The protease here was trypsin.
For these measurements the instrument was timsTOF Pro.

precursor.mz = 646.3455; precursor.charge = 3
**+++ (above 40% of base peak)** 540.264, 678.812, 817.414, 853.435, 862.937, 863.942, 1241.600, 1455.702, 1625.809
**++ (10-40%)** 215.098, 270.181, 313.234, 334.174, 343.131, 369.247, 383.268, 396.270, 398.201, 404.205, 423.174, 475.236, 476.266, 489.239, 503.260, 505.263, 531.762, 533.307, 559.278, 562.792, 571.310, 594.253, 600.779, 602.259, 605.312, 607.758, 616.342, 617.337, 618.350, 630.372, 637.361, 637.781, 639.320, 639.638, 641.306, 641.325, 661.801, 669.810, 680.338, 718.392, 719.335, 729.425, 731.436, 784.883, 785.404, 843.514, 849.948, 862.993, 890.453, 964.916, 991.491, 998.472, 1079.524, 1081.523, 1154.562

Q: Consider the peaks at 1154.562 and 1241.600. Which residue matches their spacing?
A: It works out to 87.038, which fits serine (S) (residue mass 87.032).

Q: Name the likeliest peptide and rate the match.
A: VIVGIVDSGVDIEHEDLK
Confidence: near certain, 99%

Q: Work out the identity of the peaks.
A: y15 1625.809, y9-H2O++ 540.264, y13 1455.702, y11 1241.600, y12++ 678.812, y16++ 862.937, y5 641.325, internal-IVG 270.181, b4 369.247, y9-H2O 1079.524, y8 998.472, y14++ 784.883, y10 1154.562, y12-H2O++ 669.810, y13-H2O++ 719.335

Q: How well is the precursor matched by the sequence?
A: The m/z should be 646.3457 in theory, so the error is -0.3 ppm.

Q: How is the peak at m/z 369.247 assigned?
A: The peak at m/z 369.247 is the ion b4, which here means the first 4 residues (VIVG), charge 1+.